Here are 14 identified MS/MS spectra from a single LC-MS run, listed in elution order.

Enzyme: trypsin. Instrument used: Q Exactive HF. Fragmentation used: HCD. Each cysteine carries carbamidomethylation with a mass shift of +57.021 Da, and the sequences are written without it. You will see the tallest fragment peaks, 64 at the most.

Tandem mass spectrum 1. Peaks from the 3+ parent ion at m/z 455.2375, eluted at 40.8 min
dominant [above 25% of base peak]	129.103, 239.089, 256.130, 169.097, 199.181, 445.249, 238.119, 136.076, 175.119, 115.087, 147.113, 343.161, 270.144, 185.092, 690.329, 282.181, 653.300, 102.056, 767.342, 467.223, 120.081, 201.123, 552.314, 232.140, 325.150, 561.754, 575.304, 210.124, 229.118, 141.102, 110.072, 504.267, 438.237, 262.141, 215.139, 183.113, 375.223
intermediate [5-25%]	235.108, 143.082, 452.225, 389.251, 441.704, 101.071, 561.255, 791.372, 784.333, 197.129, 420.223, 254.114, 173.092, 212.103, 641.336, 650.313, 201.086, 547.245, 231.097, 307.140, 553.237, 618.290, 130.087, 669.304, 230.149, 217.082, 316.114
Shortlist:
- TKTEITDAEIDK	fairly high, 90%
Mass error: +2.1 ppm; Backbone bonds with an ion: 8 of 11
Assigned peaks: y1-H2O = 129.103; y1 = 147.113; y6 = 690.329; imm(E) = 102.056; y5 = 575.304; y4 = 504.267; y2 = 262.141; y3 = 375.223; y7 = 791.372; y1-NH3 = 130.087; b2 = 230.149

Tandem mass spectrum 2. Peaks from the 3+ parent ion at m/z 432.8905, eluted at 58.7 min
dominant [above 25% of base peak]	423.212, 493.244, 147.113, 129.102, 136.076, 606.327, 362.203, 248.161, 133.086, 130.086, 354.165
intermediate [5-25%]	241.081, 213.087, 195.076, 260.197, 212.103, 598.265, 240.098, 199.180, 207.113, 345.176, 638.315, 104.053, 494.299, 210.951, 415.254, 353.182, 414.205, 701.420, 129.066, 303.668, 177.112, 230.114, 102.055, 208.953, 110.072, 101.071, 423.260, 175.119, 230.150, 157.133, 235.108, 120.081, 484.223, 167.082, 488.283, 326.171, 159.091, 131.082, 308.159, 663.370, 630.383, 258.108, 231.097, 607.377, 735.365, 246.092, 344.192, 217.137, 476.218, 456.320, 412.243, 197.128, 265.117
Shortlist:
- ASEWHTEPVIK	fairly high, 90%
Mass error: -1.0 ppm; Backbone bonds with an ion: 4 of 10
Assigned peaks: y1 = 147.113; y1-H2O = 129.102; y1-NH3 = 130.086; y2 = 260.197; imm(E) = 102.055; imm(H) = 110.072; imm(W) = 159.091; a2 = 131.082; y4 = 456.320; y7^2+ = 412.243

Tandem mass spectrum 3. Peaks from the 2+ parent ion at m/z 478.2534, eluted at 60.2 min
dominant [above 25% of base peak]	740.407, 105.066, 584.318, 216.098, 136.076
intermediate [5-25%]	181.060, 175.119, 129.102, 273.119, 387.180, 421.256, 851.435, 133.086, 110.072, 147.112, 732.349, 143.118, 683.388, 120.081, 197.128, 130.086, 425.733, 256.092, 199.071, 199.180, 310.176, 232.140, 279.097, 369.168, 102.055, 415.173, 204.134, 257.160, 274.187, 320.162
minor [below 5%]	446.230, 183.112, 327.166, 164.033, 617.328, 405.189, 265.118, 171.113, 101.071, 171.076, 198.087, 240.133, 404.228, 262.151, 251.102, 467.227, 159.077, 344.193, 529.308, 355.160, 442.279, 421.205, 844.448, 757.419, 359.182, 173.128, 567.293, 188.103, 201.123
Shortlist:
- SQGVYFVR	high, 99%
Mass error: -0.1 ppm; Backbone bonds with an ion: 6 of 7
Assigned peaks: y6 = 740.407; y4 = 584.318; b2 = 216.098; imm(Y) = 136.076; y1 = 175.119; b3 = 273.119; y3 = 421.256; y7-NH3 = 851.435; y5 = 683.388; imm(F) = 120.081; b3-NH3 = 256.092; b2-NH3 = 199.071; y2-NH3 = 257.160; y2 = 274.187; int(GVY) = 320.162; imm(Q) = 101.071; b2-H2O = 198.087; y3-NH3 = 404.228; int(GVYF) = 467.227; b4-NH3 = 355.160; y4-NH3 = 567.293; a2 = 188.103

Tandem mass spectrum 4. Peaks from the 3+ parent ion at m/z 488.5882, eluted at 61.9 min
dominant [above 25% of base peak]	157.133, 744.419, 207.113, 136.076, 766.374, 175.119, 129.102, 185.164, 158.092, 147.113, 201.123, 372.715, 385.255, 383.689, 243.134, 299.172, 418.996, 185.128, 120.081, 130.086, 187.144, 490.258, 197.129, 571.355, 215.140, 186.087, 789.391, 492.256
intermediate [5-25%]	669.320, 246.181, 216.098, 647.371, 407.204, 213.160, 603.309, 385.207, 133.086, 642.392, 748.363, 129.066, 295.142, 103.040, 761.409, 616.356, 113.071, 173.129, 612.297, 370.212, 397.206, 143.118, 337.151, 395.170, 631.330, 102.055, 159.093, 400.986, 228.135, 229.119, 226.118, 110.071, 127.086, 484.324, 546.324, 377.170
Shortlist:
- ALNAITNPGTNSYK	high, 99%
Mass error: +0.8 ppm; Backbone bonds with an ion: 8 of 13
Assigned peaks: a2 = 157.133; imm(Y) = 136.076; y7 = 766.374; y1-H2O = 129.102; y1 = 147.113; y7^2+ = 383.689; b3 = 299.172; b2 = 185.128; y1-NH3 = 130.086; y6 = 669.320; y7-H2O = 748.363; y5 = 612.297; b4 = 370.212; y3 = 397.206

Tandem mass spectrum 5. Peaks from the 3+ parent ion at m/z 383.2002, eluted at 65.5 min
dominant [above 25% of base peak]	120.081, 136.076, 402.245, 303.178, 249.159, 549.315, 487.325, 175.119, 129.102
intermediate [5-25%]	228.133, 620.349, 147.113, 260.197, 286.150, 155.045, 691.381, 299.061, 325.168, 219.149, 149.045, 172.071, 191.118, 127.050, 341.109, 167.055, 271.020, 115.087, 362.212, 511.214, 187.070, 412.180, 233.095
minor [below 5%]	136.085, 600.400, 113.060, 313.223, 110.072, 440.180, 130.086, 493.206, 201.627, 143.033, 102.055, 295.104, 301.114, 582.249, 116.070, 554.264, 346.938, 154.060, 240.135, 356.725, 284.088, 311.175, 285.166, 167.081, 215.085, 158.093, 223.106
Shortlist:
- GNEGVAAFVQR	high, 99%
Mass error: +0.5 ppm; Backbone bonds with an ion: 8 of 10
Assigned peaks: imm(F) = 120.081; y3 = 402.245; y2 = 303.178; y4 = 549.315; y1 = 175.119; int(VQ) = 228.133; y5 = 620.349; y2-NH3 = 286.150; b2-NH3 = 155.045; y6 = 691.381; b2 = 172.071; b4-NH3 = 341.109; b6-NH3 = 511.214; int(EG) = 187.070; b5-NH3 = 440.180; y3^2+ = 201.627; imm(E) = 102.055; b3 = 301.114; b7-NH3 = 582.249; b2-H2O = 154.060; b3-NH3 = 284.088; y2-H2O = 285.166; y1-NH3 = 158.093

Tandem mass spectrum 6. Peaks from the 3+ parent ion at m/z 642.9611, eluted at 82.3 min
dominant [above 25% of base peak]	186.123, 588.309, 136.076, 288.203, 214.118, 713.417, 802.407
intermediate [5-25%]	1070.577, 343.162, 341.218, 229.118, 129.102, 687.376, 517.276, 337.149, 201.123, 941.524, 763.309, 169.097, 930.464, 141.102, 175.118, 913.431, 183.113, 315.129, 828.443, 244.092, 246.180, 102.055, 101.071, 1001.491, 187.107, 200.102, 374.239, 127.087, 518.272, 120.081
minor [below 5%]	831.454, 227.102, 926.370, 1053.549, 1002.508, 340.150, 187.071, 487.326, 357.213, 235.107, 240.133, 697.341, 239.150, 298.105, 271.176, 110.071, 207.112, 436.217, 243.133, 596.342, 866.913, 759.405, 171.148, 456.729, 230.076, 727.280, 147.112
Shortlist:
- LDSSSSGEYAQDVANDIR	high, 99%
Mass error: +0.6 ppm; Backbone bonds with an ion: 10 of 17
Assigned peaks: y5 = 588.309; imm(Y) = 136.076; y2 = 288.203; y7 = 802.407; int(QDV) = 343.162; b2 = 229.118; y6 = 687.376; y4 = 517.276; a2 = 201.123; b8 = 763.309; y8 = 930.464; y1 = 175.118; y8-NH3 = 913.431; int(AQD) = 315.129; imm(E) = 102.055; imm(Q) = 101.071; y9 = 1001.491; b9 = 926.370; y2-NH3 = 271.176; y8-H2O^2+ = 456.729

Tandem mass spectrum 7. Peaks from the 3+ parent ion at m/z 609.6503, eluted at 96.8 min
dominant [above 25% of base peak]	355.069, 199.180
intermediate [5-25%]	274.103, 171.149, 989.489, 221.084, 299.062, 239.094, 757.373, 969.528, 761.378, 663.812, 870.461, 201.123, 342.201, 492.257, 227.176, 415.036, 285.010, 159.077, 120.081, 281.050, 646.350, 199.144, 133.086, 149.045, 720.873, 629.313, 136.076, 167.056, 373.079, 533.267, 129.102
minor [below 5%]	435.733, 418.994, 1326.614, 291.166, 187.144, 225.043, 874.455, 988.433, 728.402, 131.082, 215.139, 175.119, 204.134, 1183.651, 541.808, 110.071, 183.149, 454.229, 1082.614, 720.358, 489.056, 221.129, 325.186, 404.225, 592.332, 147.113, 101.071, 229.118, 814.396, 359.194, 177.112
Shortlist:
- TGDIEQTIVLGAHGPYR	high, 99%
Mass error: -1.7 ppm; Backbone bonds with an ion: 10 of 16
Assigned peaks: b3 = 274.103; y7 = 757.373; y9 = 969.528; y8 = 870.461; y4 = 492.257; b2 = 159.077; y5 = 629.313; imm(Y) = 136.076; y8^2+ = 435.733; a2 = 131.082; y1 = 175.119; y11 = 1183.651; y10^2+ = 541.808; imm(H) = 110.071; y10 = 1082.614; y11^2+ = 592.332; imm(Q) = 101.071

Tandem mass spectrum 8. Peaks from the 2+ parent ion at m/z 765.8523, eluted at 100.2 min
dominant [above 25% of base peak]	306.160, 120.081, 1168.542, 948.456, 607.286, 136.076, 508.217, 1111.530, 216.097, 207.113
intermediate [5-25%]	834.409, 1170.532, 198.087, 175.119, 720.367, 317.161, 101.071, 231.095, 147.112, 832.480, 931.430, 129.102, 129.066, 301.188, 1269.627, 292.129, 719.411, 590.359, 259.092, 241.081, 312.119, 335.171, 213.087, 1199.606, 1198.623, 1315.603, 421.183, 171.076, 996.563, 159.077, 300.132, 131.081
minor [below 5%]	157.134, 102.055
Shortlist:
- GASFGYNNLVSDMR	high, 99%
Mass error: -2.1 ppm; Backbone bonds with an ion: 12 of 13
Assigned peaks: y2 = 306.160; imm(F) = 120.081; y10 = 1168.542; y8 = 948.456; y5 = 607.286; imm(Y) = 136.076; y4 = 508.217; y9 = 1111.530; b3 = 216.097; y7 = 834.409; b3-H2O = 198.087; y1 = 175.119; y6 = 720.367; a2 = 101.071; y8-NH3 = 931.430; b2 = 129.066; int(SFG) = 292.129; y11 = 1315.603; y3 = 421.183; int(AS) = 159.077; int(AS-CO) = 131.081

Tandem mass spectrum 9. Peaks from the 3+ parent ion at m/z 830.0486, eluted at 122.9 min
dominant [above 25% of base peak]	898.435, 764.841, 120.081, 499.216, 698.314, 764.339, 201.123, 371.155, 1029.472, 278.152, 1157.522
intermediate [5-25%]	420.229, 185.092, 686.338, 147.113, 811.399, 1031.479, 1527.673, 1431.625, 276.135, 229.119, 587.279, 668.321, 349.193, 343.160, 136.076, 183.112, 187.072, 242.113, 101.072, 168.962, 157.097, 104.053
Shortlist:
- VEGGETLFQPSGEQMSIYDAAMK	high, 99%
Mass error: -2.3 ppm; Backbone bonds with an ion: 13 of 22
Assigned peaks: y8 = 898.435; y14^2+ M+1 = 764.841; imm(F) = 120.081; int(PSGEQ) = 499.216; y6 = 698.314; y14^2+ = 764.339; a2 = 201.123; int(PSGE) = 371.155; y9 = 1029.472; y2 = 278.152; y10 = 1157.522; y4 = 420.229; int(PS) = 185.092; b7 = 686.338; y1 = 147.113; y7 = 811.399; y14 = 1527.673; int(FQ) = 276.135; b2 = 229.119; b7-H2O = 668.321; y3 = 349.193; b4 = 343.160; imm(Y) = 136.076; int(EG) = 187.072; int(PSG) = 242.113; imm(Q) = 101.072; int(PS-CO) = 157.097; imm(M) = 104.053

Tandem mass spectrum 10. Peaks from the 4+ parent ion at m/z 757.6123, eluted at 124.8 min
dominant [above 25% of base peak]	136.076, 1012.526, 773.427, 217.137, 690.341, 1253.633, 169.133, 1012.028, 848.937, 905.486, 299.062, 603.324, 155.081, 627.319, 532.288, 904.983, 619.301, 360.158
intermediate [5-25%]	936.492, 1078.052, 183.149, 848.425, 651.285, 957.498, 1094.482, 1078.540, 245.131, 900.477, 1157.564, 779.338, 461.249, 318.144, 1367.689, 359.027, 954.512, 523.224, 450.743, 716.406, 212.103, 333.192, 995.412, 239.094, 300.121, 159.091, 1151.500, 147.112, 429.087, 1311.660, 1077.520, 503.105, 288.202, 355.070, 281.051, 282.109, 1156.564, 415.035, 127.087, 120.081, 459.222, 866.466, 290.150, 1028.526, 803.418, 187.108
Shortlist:
- GHDNVQGATDVGPNPDSLPGYYGLAAGAWK	high, 99%
Mass error: +1.4 ppm; Backbone bonds with an ion: 16 of 29
Assigned peaks: imm(Y) = 136.076; y8 = 773.427; y12 = 1253.633; y6 = 603.324; y12^2+ = 627.319; y5 = 532.288; y9 = 936.492; b6 = 651.285; b11 = 1094.482; b8 = 779.338; y4 = 461.249; int(PGY) = 318.144; b5 = 523.224; y7 = 716.406; y2 = 333.192; b10 = 995.412; int(PDS) = 300.121; imm(W) = 159.091; b12 = 1151.500; y1 = 147.112; int(PDS-H2O) = 282.109; y11 = 1156.564

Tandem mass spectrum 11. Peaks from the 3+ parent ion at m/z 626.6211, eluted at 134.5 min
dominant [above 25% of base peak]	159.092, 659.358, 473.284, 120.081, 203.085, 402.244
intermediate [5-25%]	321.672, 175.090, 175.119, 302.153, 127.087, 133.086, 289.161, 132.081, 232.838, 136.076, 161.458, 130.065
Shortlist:
- AMVADWSDDDIWALNR	fairly high, 90%
Mass error: +0.0 ppm; Backbone bonds with an ion: 7 of 15
Assigned peaks: imm(W) = 159.092; y5 = 659.358; y4 = 473.284; b2 = 203.085; y3 = 402.244; y5-NH3^2+ = 321.672; a2 = 175.090; y1 = 175.119; b3 = 302.153; y2 = 289.161

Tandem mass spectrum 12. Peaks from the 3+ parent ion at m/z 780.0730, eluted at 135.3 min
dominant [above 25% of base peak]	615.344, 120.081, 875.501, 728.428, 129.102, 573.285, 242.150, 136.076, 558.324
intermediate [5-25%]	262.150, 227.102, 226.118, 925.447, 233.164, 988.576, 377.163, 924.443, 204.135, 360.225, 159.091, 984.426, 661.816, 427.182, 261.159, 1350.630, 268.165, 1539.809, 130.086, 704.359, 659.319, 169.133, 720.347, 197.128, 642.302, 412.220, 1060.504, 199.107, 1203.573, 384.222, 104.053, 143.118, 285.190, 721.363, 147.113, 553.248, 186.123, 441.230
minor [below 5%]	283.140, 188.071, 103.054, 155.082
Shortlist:
- AGIADENKPYGSFLFLGPTGVGK	high, 99%
Mass error: -1.4 ppm; Backbone bonds with an ion: 11 of 22
Assigned peaks: y7 = 615.344; imm(F) = 120.081; y9 = 875.501; y8 = 728.428; y1-H2O = 129.102; b3 = 242.150; imm(Y) = 136.076; y6 = 558.324; int(FL-CO) = 233.164; y10 = 988.576; y2 = 204.135; y4 = 360.225; int(FL) = 261.159; b13 = 1350.630; int(LGP) = 268.165; y15 = 1539.809; y1-NH3 = 130.086; int(PTGVG) = 412.220; int(PT) = 199.107; b12 = 1203.573; y3-H2O = 285.190; y1 = 147.113; y2-H2O = 186.123; int(GP) = 155.082

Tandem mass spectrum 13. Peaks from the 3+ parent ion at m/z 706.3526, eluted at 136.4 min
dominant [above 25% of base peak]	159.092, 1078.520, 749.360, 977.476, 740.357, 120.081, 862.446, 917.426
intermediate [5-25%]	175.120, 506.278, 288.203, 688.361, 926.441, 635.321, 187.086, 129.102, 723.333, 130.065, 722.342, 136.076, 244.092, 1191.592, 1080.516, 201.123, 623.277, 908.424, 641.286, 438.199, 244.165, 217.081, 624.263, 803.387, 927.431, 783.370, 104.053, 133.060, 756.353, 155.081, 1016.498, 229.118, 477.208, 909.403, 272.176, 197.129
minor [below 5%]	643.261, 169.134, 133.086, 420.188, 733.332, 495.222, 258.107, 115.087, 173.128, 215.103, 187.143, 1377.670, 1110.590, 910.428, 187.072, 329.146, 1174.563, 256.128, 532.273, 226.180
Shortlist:
- QAGPTGEVWLTDINESMLR	high, 99%
Mass error: +4.8 ppm; Backbone bonds with an ion: 12 of 18
Assigned peaks: imm(W) = 159.092; y9 = 1078.520; y6 = 749.360; y8 = 977.476; b8 = 740.357; y7 = 862.446; y1 = 175.120; y4 = 506.278; y2 = 288.203; b9 = 926.441; y5 = 635.321; b8-NH3 = 723.333; b8-H2O = 722.342; y10 = 1191.592; int(EV-CO) = 201.123; b7-H2O = 623.277; b9-H2O = 908.424; b7 = 641.286; b5-NH3 = 438.199; int(TD) = 217.081; b7-NH3 = 624.263; y13^2+ = 803.387; imm(M) = 104.053; int(GP) = 155.081; int(EV) = 229.118; b9-NH3 = 909.403; b6-NH3 = 495.222; y11 = 1377.670; int(GE) = 187.072; y10-NH3 = 1174.563; int(GPT) = 256.128
Another precursor seems to contribute: DQQEAALVDMVNDGVEDLR (3+, m/z 706.33): b2 = 244.092; y4 = 532.273; y6 = 688.361; b7 = 756.353; y8 = 917.426; y9 = 1016.498

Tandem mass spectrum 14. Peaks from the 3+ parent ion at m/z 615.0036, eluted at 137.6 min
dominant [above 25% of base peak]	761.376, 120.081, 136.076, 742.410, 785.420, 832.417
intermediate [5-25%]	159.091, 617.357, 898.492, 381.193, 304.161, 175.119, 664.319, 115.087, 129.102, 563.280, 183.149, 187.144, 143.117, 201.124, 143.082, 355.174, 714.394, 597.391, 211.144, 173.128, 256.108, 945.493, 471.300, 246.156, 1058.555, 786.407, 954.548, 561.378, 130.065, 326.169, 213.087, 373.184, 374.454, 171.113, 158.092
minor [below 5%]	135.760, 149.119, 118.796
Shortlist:
- AAGIDPIFLLAPTSTEAR	high, 99%
Mass error: +0.1 ppm; Backbone bonds with an ion: 9 of 17
Assigned peaks: y7 = 761.376; imm(F) = 120.081; b8 = 785.420; y8 = 832.417; b9 = 898.492; y7^2+ = 381.193; y1 = 175.119; y6 = 664.319; a2 = 115.087; y5 = 563.280; int(PI-CO) = 183.149; int(GI-CO) = 143.117; b2 = 143.082; int(PI) = 211.144; y9 = 945.493; y2 = 246.156; int(IDP) = 326.169; int(DP) = 213.087; int(GI) = 171.113; y1-NH3 = 158.092